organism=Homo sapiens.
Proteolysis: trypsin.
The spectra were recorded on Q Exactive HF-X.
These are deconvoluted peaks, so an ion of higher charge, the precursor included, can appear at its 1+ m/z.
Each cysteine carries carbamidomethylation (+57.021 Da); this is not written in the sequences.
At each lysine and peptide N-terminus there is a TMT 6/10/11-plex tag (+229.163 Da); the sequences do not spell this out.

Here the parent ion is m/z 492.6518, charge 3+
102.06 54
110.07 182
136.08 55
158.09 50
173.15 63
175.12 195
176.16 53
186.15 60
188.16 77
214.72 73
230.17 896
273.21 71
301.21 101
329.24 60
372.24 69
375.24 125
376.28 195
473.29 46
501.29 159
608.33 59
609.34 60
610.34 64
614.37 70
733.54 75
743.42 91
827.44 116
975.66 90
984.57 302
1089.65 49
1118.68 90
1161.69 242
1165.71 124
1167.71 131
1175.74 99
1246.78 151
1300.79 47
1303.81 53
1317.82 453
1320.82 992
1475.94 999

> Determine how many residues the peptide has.
7 residues long.

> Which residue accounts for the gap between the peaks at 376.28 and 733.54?
A gap of 357.26 fits lysine (K) with a TMT 6/10/11-plex tag, residue mass 357.26.

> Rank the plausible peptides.
AAELEKK
How sure: almost certain

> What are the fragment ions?
102.06 [immonium E], 230.17 [tag ion], 273.21 [a1], 301.21 [b1], 372.24 [b2], 376.28 [y1], 473.29 [a3], 501.29 [b3], 614.37 [b4], 733.54 [y2], 743.42 [b5], 975.66 [y4], 1175.74 [y6], 1475.94 [prec]